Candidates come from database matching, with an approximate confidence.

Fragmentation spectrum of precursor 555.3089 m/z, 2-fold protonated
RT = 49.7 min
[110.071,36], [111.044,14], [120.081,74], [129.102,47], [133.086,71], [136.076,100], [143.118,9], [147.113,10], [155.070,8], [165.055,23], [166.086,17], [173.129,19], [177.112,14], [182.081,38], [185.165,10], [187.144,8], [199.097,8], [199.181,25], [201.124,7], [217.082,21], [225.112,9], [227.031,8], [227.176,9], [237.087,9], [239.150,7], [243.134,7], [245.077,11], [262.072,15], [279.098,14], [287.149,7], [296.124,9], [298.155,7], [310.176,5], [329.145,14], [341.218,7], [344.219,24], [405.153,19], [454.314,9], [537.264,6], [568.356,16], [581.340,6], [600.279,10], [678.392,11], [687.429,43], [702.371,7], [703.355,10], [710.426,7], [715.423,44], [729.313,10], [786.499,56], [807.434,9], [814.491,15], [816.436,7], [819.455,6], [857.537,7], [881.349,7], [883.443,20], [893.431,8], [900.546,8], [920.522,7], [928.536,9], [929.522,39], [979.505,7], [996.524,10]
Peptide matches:
1. ILARNFVNY (99%)
Mods: none
Formula: C52H80N14O13
Calculated monoisotopic mass: 1108.6029 Da
Intensity explained: 45%
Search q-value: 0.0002
Measured neutral mass: 1108.603 Da
Explained peaks: 120.081 (immonium F), 136.076 (immonium Y), 182.081 (y1), 199.181 (a2), 227.176 (b2), 279.098 (y2-17), 296.124 (y2), 454.314 (b4), 568.356 (b5), 687.429 (a6), 715.423 (b6), 786.499 (a7), 814.491 (b7), 883.443 (y7), 900.546 (a8), 928.536 (b8), 979.505 (y8-17), 996.524 (y8)

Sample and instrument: The analysed material came from Homo sapiens. No digest: the peptides were measured without adding a protease. MS used: orbitrap.